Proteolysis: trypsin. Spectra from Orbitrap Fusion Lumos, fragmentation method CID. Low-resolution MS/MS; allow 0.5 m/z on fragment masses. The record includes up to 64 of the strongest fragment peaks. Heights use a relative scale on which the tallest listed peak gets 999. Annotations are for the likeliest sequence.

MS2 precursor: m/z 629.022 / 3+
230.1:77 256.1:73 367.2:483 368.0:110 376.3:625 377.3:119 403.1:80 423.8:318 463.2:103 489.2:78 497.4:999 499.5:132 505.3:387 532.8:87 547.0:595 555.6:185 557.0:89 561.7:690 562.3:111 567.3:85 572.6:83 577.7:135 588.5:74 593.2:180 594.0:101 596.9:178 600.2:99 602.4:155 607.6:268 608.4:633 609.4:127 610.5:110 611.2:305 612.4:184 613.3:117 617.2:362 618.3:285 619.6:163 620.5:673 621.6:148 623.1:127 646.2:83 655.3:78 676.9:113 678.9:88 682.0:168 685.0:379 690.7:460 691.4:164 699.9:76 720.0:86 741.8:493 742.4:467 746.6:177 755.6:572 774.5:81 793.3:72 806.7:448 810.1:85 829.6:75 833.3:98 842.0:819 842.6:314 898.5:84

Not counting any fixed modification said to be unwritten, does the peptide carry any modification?
Yes. Modification list: oxidation on M9, a TMT 6/10/11-plex tag on K11 and a TMT 6/10/11-plex tag on K12.

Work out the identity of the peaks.
y4²⁺ at 497.4 | y10²⁺ at 842.0 | y10³⁺ at 561.7 | y6²⁺ at 620.5 | y1 at 376.3 | y5²⁺ at 547.0 | b11²⁺ at 755.6 | y8²⁺ at 741.8 | y9²⁺ at 806.7 | y7²⁺ at 685.0 | b11-H2O²⁺ at 746.6 | p-H2O³⁺ at 623.1 | y1+i at 377.3 | b6 at 646.2 | b4 at 403.1 | y3-NH3 at 829.6 | b3-H2O at 256.1 | b7 at 793.3

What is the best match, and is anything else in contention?
TTAENEFVM[Oxidation]LK[TMT6plex]K[TMT6plex] [secure]